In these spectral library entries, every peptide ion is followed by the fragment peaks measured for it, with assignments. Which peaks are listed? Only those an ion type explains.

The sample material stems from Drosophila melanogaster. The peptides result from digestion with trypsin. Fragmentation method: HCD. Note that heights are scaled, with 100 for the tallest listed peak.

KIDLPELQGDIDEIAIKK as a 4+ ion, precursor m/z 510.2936
101.072:33.8 immonium Q
102.056:23.1 immonium E
129.103:87.2 y1-H2O
130.087:26.4 y1-NH3
147.114:47.3 y1
275.209:53.6 y2
388.295:21.7 y3
442.306:14.6 y4-NH3
459.330:38.9 y4
470.300:100.0 b4
551.313:28.0 y10^2+
572.416:28.9 y5
606.833:27.9 y11-NH3^2+
615.344:14.5 y11^2+
696.397:96.5 b6
701.463:30.4 y6
725.370:32.6 b13-NH3^2+
816.483:59.0 y7
1101.613:29.3 y10
P(correct): 0.99

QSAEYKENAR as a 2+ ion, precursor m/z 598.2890
102.056:29.0 immonium E
175.120:90.7 y1
198.088:44.4 b2-H2O
399.153:30.5 b4-NH3
489.243:100.0 y4
589.287:49.9 precursor-H2O^2+
589.781:87.9 precursor-NH3^2+
617.339:95.9 y5
780.402:79.7 y6
909.449:48.6 y7
980.480:56.6 y8
P(correct): 0.99

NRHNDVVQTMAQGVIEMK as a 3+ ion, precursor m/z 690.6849
101.072:14.8 immonium Q
104.054:20.7 immonium M
110.072:30.4 immonium H
129.103:100.0 y1-H2O
147.113:57.2 y1
278.154:28.3 y2
285.157:19.8 internal QGV
319.145:59.8 b5^2+
368.679:22.0 b6^2+
389.186:18.6 y3-H2O
520.285:16.6 y4
523.764:19.3 b9-H2O^2+
637.281:42.9 b5
676.372:34.3 y6
736.354:53.0 b6
835.419:49.5 b7
875.469:40.8 y8
1046.525:30.0 b9-H2O
1107.560:19.2 y10
1266.594:21.3 b11
P(correct): 0.99

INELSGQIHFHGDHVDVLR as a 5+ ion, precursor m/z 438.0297
101.072:18.2 immonium Q
102.056:15.6 immonium E
110.072:100.0 immonium H
120.082:58.1 immonium F
175.120:55.4 y1
211.109:19.4 b2-NH3
228.135:38.7 b2
273.120:21.8 internal SGQ
340.151:13.4 b3-NH3
357.179:42.3 b3
369.718:17.9 y6^2+
387.274:40.9 y3
502.301:73.0 y4
524.273:26.0 y9^2+
572.960:19.8 y15^3+
597.807:27.0 y10^2+
601.369:35.1 y5
666.337:17.8 y11^2+
738.431:27.9 y6
910.477:30.3 y8
1047.535:20.9 y9
P(correct): 0.99

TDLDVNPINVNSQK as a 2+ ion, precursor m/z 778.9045
129.103:27.5 y1-H2O
147.114:22.7 y1
183.150:6.4 internal PI-CO
189.088:11.3 a2
211.144:7.8 internal PI
214.120:8.3 internal VN
215.104:9.3 internal DV
217.083:33.1 b2
229.120:10.2 internal DL
325.187:10.5 internal NPI
330.167:14.9 b3
344.147:11.7 internal DLD
427.185:8.1 b4-H2O
445.195:46.2 b4
476.247:21.6 y4
516.270:11.3 a5
544.265:9.6 b5
575.318:8.5 y5
689.359:22.7 y6
802.446:7.2 y7
882.472:10.0 y8-NH3
899.499:100.0 y8
996.525:9.4 y9-NH3
1013.541:66.5 y9
1112.608:14.5 y10
1210.606:7.8 y11-NH3
1227.641:14.9 y11
P(correct): 0.99